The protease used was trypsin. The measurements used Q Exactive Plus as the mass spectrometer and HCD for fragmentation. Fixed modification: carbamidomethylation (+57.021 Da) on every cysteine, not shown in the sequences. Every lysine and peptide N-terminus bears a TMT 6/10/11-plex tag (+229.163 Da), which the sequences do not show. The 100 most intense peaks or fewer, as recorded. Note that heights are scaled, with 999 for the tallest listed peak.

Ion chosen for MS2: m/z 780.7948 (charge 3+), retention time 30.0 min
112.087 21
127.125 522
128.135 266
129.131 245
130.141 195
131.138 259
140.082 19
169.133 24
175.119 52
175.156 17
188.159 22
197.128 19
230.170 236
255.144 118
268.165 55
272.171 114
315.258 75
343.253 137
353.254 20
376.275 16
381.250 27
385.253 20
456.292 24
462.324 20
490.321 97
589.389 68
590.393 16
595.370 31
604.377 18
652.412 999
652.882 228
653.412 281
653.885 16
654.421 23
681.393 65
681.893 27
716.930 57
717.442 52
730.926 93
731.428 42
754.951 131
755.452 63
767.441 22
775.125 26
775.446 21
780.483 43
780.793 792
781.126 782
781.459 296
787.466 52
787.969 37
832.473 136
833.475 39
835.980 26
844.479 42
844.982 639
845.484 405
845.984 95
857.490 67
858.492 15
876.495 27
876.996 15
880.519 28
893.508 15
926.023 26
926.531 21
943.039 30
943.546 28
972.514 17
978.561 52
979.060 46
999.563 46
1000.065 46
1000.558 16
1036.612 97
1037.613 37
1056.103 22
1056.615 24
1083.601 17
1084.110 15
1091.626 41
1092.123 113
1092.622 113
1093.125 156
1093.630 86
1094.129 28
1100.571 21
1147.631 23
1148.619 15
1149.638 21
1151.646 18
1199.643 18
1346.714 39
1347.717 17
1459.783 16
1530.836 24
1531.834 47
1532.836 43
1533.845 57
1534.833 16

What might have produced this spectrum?
LFVQDKDGVLDPVAIPR (99%)

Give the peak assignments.
175.119 (y1), 272.171 (y2), 385.253 (y3), 456.292 (y4), 652.412 (y6), 767.441 (y7), 880.519 (y8), 1036.612 (y10), 1151.646 (y11), 754.951 (y12²⁺), 876.495 (y14²⁺), 926.023 (y15²⁺), 999.563 (y16²⁺), 343.253 (b1), 490.321 (b2), 589.389 (b3), 717.442 (b4), 832.473 (b5), 595.370 (b6²⁺), 652.882 (b7²⁺), 681.393 (b8²⁺), 730.926 (b9²⁺), 787.466 (b10²⁺), 844.982 (b11²⁺), 893.508 (b12²⁺), 943.039 (b13²⁺), 978.561 (b14²⁺), 255.144 (y2-NH3), 835.980 (b11-H2O²⁺), 315.258 (a1), 462.324 (a2), 780.793 (precursor³⁺), 169.133 (int. PV-CO), 197.128 (int. PV), 268.165 (int. PVA), 381.250 (int. PVAI), 112.087 (Imm-R-NH3), 230.170 (tag ion), 127.125 (reporter ion), 128.135 (reporter ion), 129.131 (reporter ion), 130.141 (reporter ion), 131.138 (reporter ion), 590.393 (b3 isotope), 653.412 (y6 isotope), 654.421 (y6 2nd isotope), 681.893 (b8²⁺ isotope), 731.428 (b9²⁺ isotope), 755.452 (y12²⁺ isotope), 781.126 (precursor³⁺ isotope), 781.459 (precursor³⁺ 2nd isotope), 787.969 (b10²⁺ isotope), 833.475 (b5 isotope), 845.484 (b11²⁺ isotope), 845.984 (b11²⁺ 2nd isotope), 876.996 (y14²⁺ isotope), 926.531 (y15²⁺ isotope), 943.546 (b13²⁺ isotope), 979.060 (b14²⁺ isotope), 1000.065 (y16²⁺ isotope), 1037.613 (y10 isotope)

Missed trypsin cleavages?
missed=1; after K6.

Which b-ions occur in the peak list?
b1, b2, b3, b4, b5, b6, b7, b8, b9, b10, b11, b12, b13 and b14.